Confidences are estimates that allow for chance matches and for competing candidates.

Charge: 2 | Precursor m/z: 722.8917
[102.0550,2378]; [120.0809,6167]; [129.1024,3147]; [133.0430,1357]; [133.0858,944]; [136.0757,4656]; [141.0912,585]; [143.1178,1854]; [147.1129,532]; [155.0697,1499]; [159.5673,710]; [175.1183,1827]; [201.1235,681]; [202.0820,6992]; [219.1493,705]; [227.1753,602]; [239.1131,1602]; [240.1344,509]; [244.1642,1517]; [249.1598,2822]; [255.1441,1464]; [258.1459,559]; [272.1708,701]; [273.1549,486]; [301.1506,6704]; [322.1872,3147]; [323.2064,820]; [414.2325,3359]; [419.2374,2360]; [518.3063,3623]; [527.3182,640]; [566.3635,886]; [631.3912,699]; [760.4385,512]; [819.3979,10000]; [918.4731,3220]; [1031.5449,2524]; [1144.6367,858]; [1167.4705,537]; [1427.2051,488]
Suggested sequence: SNVLLVPLGDDFR [0.99]
Elemental formula: C65H105N17O20; Calculated monoisotopic mass: 1443.7722 Da; Matched intensity: 55%; Backbone bonds with an ion: 7 of 12; Protein: Alpha-mannosidase 2x (MAN2A2, P49641); Location: 416-428; Organism: Homo sapiens; Precursor neutral mass: 1443.769 Da; Order taken from the database: S1-N2, P7-D11
Interpreted peaks: 819.3979 is y7 | 202.0820 is b2 | 301.1506 is b3 | 120.0809 is imm. F | 414.2325 is b4 | 918.4731 is y8 | 322.1872 is y2 | 1031.5449 is y9 | 175.1183 is y1 | 1144.6367 is y10 | 527.3182 is b5 | 227.1753 is int. LL | 273.1549 is a3

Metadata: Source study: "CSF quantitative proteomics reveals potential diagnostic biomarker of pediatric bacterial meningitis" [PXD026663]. Organism of origin: Homo sapiens. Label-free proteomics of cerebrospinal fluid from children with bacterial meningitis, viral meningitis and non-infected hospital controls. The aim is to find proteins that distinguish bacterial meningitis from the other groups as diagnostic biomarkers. The digesting enzyme was trypsin. Spectrometer: Q Exactive. Note that fragments of known charge are reported as if singly charged.